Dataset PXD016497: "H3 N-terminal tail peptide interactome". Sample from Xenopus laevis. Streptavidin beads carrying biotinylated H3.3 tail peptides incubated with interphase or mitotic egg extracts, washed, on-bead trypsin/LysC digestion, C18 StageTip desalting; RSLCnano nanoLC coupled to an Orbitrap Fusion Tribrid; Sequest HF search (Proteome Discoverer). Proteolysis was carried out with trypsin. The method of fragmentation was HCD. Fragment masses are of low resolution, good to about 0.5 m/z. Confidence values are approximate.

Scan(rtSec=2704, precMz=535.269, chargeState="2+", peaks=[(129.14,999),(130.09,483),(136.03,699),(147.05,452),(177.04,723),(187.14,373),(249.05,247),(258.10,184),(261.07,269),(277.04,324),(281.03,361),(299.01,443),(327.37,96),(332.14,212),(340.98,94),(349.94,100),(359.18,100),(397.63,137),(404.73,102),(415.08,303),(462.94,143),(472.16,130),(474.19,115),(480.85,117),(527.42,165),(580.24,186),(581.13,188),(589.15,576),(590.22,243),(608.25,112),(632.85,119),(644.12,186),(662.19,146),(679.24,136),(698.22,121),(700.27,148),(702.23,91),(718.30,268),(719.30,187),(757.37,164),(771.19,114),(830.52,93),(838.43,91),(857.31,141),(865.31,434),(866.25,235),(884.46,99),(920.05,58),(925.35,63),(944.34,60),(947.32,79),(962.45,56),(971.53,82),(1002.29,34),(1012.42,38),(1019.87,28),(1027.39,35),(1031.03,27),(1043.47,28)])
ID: GFFEGSIANK (99%)
Formula: C49H72N12O15
Theoretical neutral mass: 1068.5240 Da
Intensity explained: 30%
Bonds covered: 7 of 9
Residues whose order the peaks leave open: G5-I7
Identified fragments: 147.05 y1; 261.07 y2; 332.14 y3; 589.15 y6; 718.30 y7; 865.31 y8; 1012.42 y9; 700.27 y7-H2O; 177.04 a2; 590.22 y6 iso1; 866.25 y8 iso1